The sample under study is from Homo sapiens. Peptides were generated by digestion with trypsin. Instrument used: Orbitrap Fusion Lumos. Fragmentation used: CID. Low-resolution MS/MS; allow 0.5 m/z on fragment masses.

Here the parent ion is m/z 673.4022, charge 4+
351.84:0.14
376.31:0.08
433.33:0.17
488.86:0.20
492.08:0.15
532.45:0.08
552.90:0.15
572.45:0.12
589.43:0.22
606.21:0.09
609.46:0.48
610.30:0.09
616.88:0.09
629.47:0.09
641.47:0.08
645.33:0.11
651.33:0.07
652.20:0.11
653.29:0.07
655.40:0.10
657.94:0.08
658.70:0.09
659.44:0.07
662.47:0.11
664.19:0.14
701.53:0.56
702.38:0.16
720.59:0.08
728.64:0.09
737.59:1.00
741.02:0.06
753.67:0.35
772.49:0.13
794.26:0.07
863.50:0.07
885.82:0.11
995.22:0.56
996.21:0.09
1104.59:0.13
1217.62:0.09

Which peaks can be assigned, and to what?
y(5)++ (351.84), y(1) (376.31), y(2) (433.33), b(6)++ (488.86), y(9)+++ (492.08), y(3) (532.45), b(7)++ (552.90), y(11)+++ or y(4)-NH3 (572.45), y(4) (589.43), b(8)++ (609.46), b(9)++ (657.94), y(9)++ (737.59), y(10)++ (794.26), b(5) (863.50), b(12)++ (995.22), b(7) (1104.59), b(8) (1217.62)

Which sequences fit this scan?
[TMT6plex]-FIEDELQIPVK[TMT6plex]W[Dioxidation]IGVGK[TMT6plex] (0.90)

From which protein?
Adenylosuccinate synthetase isozyme 2 (ADSS2, P30520), residues 431 to 447.

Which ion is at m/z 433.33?
What appears at m/z 433.33 is y(2), namely the last 2 residues (GK), charge 1+.

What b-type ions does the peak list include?
b5, b6, b7, b8, b9 and b12.

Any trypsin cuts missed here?
1 in total, after K11.